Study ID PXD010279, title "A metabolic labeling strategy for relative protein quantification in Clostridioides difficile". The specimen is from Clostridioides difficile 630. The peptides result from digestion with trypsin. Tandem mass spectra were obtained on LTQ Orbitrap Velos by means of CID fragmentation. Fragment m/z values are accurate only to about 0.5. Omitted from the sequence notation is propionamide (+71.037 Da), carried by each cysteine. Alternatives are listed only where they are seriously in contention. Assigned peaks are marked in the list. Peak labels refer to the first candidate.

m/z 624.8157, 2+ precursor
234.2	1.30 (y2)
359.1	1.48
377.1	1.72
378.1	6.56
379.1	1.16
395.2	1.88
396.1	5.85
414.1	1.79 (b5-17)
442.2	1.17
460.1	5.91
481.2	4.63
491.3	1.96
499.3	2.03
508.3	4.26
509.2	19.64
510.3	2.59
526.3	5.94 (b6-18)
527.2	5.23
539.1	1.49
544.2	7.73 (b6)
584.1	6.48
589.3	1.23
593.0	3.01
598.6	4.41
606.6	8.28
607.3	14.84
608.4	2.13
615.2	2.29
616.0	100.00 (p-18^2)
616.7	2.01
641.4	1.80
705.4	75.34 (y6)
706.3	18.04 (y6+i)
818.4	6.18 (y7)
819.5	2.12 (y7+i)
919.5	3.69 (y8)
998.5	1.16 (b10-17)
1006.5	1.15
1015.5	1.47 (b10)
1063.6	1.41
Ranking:
1. QGGSTIPM[Oxidation]QVSK	confident, 99%
PTMs: oxidation on M8
Molecular formula: C51H89N15O19S
Monoisotopic mass: 1247.6180 Da
Mass error: -0.9 ppm
Backbone bonds with an ion: 4 of 11
From protein: Penicillin-binding protein 1A (CD630_07810, Q189X7)